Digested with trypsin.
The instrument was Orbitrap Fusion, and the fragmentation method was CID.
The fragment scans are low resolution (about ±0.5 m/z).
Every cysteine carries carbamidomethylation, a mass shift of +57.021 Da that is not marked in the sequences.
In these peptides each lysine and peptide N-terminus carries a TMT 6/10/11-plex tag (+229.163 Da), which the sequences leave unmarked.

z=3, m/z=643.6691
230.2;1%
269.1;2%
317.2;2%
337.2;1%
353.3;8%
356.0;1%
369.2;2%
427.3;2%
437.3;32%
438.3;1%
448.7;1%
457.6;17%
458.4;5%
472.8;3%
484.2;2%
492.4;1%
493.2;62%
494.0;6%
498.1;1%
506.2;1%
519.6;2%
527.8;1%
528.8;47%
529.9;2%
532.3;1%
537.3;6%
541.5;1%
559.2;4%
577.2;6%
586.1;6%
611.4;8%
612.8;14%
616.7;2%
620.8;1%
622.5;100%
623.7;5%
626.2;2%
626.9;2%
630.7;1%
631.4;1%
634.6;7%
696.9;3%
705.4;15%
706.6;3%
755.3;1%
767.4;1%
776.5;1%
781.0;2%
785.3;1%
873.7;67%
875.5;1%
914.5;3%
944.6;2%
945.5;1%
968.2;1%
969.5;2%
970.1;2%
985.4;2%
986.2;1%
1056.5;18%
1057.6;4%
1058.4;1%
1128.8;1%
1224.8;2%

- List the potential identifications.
  EEAPEEAAPAPAPAPPR (confidence 0.99)

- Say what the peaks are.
  y9 = 873.7, b7^2 = 493.2, b8^2 = 528.8, y9^2 = 437.3, b8 = 1056.5, b6^2 = 457.6, y7 = 705.4, b10^2 = 612.8, y7^2 = 353.3, y5 = 537.3, b9^2 = 577.2, b3 = 559.2, b8 isotope = 1057.6, b6 = 914.5, y10^2 = 472.8, y7 isotope = 706.6, b12^2 = 696.9, b7 = 985.4, b14^2 = 781.0, y10 = 944.6, y8 = 776.5, y10 isotope = 945.5, b7 isotope = 986.2